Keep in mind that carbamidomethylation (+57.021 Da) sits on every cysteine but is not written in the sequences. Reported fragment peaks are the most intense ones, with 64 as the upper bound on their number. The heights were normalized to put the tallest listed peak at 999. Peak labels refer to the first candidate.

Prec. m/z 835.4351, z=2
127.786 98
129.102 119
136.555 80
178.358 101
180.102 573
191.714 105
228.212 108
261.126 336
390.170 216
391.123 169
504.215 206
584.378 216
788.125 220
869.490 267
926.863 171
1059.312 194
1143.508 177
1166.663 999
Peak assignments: {"y(5)": 584.378, "y(8)": 869.490, "y(11)": 1166.663, "b(2)": 261.126, "b(3)": 390.170, "b(4)": 504.215, "y(1)-H2O": 129.102}
Hits:
- LM(ox)ENPSLGNNPLVQK [90%]
Molecular formula: C71H120N20O24S
Error: +3.1 ppm
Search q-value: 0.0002
Measured neutral mass: 1668.856 Da

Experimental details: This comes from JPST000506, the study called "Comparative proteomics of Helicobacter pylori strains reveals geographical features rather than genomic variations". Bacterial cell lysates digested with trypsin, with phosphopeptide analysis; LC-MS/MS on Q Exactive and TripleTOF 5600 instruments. Sample conditions: organism: Helicobacter pylori. Digest: trypsin.